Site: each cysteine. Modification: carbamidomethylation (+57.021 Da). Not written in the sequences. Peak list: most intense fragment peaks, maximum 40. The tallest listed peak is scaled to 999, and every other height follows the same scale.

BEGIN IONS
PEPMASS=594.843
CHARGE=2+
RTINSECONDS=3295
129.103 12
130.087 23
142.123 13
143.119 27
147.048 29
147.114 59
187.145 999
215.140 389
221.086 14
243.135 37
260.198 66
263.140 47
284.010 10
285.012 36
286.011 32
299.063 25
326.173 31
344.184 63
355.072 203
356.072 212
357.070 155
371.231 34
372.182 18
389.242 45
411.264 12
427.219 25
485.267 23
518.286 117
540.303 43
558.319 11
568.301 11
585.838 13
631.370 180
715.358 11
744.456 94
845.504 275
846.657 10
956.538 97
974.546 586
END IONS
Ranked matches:
  TLETLLEEIK (confident)
Chemical formula: C53H93N11O19 | Source protein: Coronin-6 (CORO6, Q6QEF8) | Location: 435-444 | Protein's organism: Homo sapiens
Marked peaks:
a2 187.145
y8 974.546
b2 215.140
y7 845.504
y5 631.370
y4 518.286
y8-H2O 956.538
y6 744.456
y2 260.198
b3 344.184
y1 147.114
y3 389.242
b5-H2O 540.303
internal LE 243.135
y3-H2O 371.231
b3-H2O 326.173
b4-H2O 427.219
y1-NH3 130.087
internal LLEE 485.267
internal LEE 372.182
prec-H2O^2 585.838
y1-H2O 129.103
b5 558.319

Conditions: The specimen is from Homo sapiens. Fragmentation used: HCD.